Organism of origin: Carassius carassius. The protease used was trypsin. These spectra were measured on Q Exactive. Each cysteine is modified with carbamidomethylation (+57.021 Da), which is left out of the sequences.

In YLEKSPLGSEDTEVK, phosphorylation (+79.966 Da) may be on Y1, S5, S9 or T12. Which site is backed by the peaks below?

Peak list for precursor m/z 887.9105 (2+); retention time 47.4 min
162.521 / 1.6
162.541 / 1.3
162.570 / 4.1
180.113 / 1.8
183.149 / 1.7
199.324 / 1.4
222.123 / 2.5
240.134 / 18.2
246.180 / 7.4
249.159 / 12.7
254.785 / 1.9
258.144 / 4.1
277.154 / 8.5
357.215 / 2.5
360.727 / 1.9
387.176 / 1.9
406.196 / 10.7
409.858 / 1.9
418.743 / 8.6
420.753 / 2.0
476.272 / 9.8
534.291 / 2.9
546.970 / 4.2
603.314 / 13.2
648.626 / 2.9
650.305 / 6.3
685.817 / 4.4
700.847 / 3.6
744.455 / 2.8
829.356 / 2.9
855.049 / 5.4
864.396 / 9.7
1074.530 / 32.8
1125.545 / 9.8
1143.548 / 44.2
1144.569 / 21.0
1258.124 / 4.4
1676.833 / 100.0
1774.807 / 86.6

ion(s): b2 at 277.154, b3 at 406.196 and b4 at 534.291 | fits: S5 | does not fit: Y1. The signal assigned to y8 at 864.396 and y10 at 1074.530 is compatible with S5 and not with S9. Take y4 at 476.272, y8 at 864.396 and y10 at 1074.530: this evidence fits S5 and not T12. The modification is on S5: YLEKS[Phospho]PLGSEDTEVK.

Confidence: 0.99
Ion assignments: 240.134 [int(LGS-H2O)]; 246.180 [y2]; 249.159 [a2]; 258.144 [int(LGS)]; 277.154 [b2]; 357.215 [y3-H2O]; 406.196 [b3]; 476.272 [y4]; 534.291 [b4]; 603.314 [b5-H3PO4]; 700.847 [y13-H3PO4^2+]; 864.396 [y8]; 1074.530 [y10]; 1143.548 [y11-H3PO4]; 1774.807 [parent]